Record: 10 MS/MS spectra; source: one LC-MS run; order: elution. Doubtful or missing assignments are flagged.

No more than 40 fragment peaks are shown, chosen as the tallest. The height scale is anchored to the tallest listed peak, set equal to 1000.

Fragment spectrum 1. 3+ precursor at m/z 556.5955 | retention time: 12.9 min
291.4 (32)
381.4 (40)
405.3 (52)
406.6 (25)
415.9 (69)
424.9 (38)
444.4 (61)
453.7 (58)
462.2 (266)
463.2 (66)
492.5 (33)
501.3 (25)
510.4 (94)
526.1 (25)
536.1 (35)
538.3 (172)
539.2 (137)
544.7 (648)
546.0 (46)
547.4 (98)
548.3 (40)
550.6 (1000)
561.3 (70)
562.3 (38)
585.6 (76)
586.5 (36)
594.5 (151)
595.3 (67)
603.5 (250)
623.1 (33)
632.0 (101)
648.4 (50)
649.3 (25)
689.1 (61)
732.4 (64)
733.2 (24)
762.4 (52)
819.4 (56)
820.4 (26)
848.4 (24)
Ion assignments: 405.3 y5, 462.2 y6, 561.3 y7, 762.4 y9, 819.4 y10, 848.4 b9, 510.4 b11^2, 603.5 b13^2, 632.0 b14^2, 732.4 b17^2, 544.7 b12-18^2, 594.5 b13-18^2, 550.6 prec-18^3, 463.2 y6 M+1, 820.4 y10 M+1
Candidate: RTNSTGGSSGNSVGGGSGK selected as M+1
Confidence in the match: 99%
Could also be: nothing close
Order not shown by the fragments: R1-S9, G15-S17, G18-K19

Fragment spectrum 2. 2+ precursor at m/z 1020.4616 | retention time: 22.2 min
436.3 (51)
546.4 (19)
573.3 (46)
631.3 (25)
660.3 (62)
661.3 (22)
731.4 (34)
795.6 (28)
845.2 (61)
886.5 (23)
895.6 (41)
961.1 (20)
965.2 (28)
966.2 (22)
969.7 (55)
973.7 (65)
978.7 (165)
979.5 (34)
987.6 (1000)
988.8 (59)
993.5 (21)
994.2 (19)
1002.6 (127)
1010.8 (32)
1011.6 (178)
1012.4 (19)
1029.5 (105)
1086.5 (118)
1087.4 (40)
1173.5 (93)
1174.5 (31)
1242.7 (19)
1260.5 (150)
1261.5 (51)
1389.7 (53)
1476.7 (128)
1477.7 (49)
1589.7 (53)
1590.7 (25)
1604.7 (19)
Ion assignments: 436.3 y4, 573.3 y5, 660.3 y6, 731.4 y7, 1029.5 y10, 1086.5 y11, 1173.5 y12, 1260.5 y13, 1389.7 y14, 1476.7 y15, 1589.7 y16, 795.6 y16^2, 895.6 y18^2, 886.5 y18-18^2, 661.3 y6 M+1, 1087.4 y11 M+1, 1174.5 y12 M+1, 1261.5 y13 M+1, 1477.7 y15 M+1, 1590.7 y16 M+1
Candidate: M[Oxidation]TTVLSESSGPSNASHSSSR selected as M+2
Confidence in the match: 99%
Could also be: nothing close
Order not shown by the fragments: M1-T2, T3-V4, P11-N13, S17-R20

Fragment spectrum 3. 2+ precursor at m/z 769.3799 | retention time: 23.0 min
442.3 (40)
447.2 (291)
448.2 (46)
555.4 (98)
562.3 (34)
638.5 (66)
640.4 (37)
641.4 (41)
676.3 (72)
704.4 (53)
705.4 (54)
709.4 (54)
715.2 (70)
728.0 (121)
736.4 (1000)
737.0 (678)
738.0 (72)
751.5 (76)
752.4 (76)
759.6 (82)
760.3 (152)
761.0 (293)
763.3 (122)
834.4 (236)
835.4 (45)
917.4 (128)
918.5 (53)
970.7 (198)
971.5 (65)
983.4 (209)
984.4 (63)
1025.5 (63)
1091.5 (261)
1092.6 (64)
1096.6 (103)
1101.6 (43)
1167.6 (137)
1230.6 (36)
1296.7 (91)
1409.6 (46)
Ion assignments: 447.2 y4, 562.3 y5, 676.3 y6, 763.3 y7, 834.4 y8, 704.4 y13^2, 442.3 b4, 555.4 b5, 1230.6 b12-17, 759.6 prec-18^2, 760.3 prec-17^2, 448.2 y4 M+1, 835.4 y8 M+1
Candidate: KLEALM[Oxidation]ASNDSANR selected as M+2
Confidence in the match: 99%
Could also be: nothing close
Order not shown by the fragments: L2-A4, S11-R14

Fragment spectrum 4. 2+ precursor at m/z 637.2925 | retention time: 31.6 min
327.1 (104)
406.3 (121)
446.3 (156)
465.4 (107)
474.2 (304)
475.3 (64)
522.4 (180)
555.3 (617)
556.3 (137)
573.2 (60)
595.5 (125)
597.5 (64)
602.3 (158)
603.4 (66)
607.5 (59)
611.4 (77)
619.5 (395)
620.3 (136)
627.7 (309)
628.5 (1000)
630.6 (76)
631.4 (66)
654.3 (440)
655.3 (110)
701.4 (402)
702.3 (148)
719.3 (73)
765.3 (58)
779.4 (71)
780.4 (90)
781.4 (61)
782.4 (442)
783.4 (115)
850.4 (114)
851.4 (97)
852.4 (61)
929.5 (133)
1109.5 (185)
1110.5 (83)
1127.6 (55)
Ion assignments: 406.3 y3, 780.4 y6, 719.3 b6, 327.1 b3-18, 474.2 b4-18, 602.3 b5-18, 701.4 b6-18, 627.7 prec-18^2
Candidate: ETNFQVM[Oxidation]QMK selected as M+2
Confidence in the match: 50%
Could also be: ETNFQVMQM[Oxidation]K selected as M+2 (prob. 20%); FSAWQYAGTDK (prob. 5%)

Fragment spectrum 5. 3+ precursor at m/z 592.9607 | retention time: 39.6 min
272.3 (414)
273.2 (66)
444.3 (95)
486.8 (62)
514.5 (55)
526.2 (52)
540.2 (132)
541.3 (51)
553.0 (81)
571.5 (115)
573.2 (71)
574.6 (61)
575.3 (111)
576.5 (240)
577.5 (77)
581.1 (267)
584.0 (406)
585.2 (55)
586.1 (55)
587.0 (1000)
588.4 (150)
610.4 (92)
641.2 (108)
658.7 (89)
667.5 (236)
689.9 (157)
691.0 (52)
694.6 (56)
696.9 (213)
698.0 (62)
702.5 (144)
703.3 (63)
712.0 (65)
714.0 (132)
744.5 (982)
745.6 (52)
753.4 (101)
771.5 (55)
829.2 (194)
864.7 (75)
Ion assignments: 272.3 y2, 444.3 y4, 573.2 y5, 667.5 b6, 486.8 b9^2
Candidate: LLQQLAM[Oxidation]TGTEEGDPR selected as M+2
Confidence in the match: 75%
Could also be: nothing close

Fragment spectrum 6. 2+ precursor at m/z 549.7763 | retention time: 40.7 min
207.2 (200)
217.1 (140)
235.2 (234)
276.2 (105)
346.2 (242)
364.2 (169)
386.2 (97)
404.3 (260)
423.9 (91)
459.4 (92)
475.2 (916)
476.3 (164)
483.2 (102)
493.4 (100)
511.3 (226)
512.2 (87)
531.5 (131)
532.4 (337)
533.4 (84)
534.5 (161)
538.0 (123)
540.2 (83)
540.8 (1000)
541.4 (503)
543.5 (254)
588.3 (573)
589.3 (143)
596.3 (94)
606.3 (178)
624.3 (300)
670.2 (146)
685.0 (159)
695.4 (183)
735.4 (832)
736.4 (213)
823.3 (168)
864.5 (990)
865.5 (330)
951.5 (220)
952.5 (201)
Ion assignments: 276.2 y2, 404.3 y3, 475.2 y4, 588.3 y5, 735.4 y6, 864.5 y7, 951.5 y8, 235.2 b2, 364.2 b3, 511.3 b4, 624.3 b5, 695.4 b6, 823.3 b7, 386.2 y3-18, 217.1 b2-18, 346.2 b3-18, 606.3 b5-18, 207.2 a2, 596.3 a5, 540.8 prec-18^2, 512.2 b4 M+1, 589.3 y5 M+1, 736.4 y6 M+1, 865.5 y7 M+1
Candidate: FSEFLAQEK
Confidence in the match: 99%
Could also be: nothing close
Order not shown by the fragments: E8-K9

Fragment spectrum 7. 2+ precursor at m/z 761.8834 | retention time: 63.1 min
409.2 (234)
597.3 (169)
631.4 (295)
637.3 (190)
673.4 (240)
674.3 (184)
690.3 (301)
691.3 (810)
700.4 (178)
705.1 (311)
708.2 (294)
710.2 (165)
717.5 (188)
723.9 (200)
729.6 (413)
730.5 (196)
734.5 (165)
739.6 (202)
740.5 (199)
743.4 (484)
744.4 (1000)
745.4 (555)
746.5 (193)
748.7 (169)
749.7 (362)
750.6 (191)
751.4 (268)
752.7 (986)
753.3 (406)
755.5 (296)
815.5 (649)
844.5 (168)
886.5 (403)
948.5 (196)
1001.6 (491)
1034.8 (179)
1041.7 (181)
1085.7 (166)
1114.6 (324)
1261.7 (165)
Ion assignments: 700.4 y6, 815.5 y7, 886.5 y8, 1001.6 y9, 1114.6 y10, 1261.7 y11, 631.4 y11^2, 705.1 y12^2, 409.2 b3, 637.3 b5, 708.2 b6, 690.3 b6-18, 691.3 b6-17, 752.7 prec-18^2
Candidate: NFM[Oxidation]LDAN[Deamidated]GELLIR
Confidence in the match: 98%
Could also be: nothing close
Order not shown by the fragments: G8-R13

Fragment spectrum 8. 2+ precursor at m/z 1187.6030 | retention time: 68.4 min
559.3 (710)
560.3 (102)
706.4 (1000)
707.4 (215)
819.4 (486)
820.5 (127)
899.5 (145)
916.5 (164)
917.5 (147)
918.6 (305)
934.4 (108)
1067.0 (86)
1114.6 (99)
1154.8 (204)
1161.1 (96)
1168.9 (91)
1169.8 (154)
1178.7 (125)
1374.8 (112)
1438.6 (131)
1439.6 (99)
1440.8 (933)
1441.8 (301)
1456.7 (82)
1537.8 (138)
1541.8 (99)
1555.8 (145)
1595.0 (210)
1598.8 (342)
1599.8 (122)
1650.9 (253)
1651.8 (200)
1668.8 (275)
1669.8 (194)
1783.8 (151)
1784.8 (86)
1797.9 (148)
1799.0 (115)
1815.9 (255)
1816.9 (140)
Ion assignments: 559.3 y5, 706.4 y6, 819.4 y7, 918.6 y8, 934.4 b9, 1178.7 b11, 1650.9 y15-17, 916.5 b9-18, 560.3 y5 M+1, 707.4 y6 M+1, 820.5 y7 M+1, 1651.8 y15-17 M+1
Candidate: LQSYVNAGTPM[Oxidation]YLVIFPEGTR selected as M+2
Confidence in the match: 90%
Could also be: nothing close
Order not shown by the fragments: L1-T9, P10-M11, Y12-L13, P17-R21

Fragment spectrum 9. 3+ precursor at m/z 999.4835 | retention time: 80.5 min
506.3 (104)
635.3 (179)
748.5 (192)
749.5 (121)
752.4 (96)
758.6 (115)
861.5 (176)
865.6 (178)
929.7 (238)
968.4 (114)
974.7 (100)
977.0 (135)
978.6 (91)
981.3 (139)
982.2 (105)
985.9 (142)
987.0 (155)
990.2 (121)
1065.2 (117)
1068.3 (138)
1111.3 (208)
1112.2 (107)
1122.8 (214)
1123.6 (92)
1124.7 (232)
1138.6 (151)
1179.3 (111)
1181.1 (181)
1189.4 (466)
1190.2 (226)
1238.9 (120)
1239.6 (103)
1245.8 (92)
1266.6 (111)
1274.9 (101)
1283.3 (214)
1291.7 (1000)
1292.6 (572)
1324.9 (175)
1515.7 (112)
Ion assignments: 506.3 y4, 635.3 y5, 748.5 y6, 861.5 y7, 974.7 y8, 752.4 b7, 1138.6 b11, 1266.6 b12, 749.5 y6 M+1
Candidate: GDLQPQLDSALQDVNDM[Oxidation]YLLLEETEK selected as M+3
Confidence in the match: 90%
Could also be: nothing close
Order not shown by the fragments: G1-L7, D8-L11, D13-Y18, E23-K26

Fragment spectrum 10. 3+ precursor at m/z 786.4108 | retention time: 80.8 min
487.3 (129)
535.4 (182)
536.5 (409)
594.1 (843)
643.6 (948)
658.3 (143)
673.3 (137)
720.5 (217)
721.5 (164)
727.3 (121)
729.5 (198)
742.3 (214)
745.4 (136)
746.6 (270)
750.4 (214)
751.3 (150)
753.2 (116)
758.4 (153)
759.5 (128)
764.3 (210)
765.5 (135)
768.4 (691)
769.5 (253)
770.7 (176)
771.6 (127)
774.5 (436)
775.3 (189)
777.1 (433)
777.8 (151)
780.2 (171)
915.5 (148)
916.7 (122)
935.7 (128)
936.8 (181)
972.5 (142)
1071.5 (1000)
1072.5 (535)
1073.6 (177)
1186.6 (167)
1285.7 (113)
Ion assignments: 487.3 y5, 673.3 y6, 1071.5 y9, 536.5 y9^2, 745.4 b7, 915.5 b9, 1186.6 b12, 594.1 b12^2, 1285.7 b13, 643.6 b13^2, 935.7 b17^2, 535.4 b11-18^2, 780.2 prec-18^3, 1072.5 y9 M+1
Candidate: TSESQLVAVTAVVPDWWPTAAK selected as M+1
Confidence in the match: 90%
Could also be: nothing close
Order not shown by the fragments: T1-V7, A8-V9, T10-V12, P14-W16, P18-K22

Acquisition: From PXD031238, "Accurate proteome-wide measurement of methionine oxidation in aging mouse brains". The specimen is from Mus musculus. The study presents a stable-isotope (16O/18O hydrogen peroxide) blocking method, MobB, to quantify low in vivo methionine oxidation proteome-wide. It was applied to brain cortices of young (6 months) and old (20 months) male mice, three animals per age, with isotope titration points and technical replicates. The sample: strain: C57BL/6; material: brain cortex. Protein digestion was performed with trypsin. Instrument used: Orbitrap Fusion Lumos. Fragmentation used: CID. Fragment tolerance: 0.5 m/z.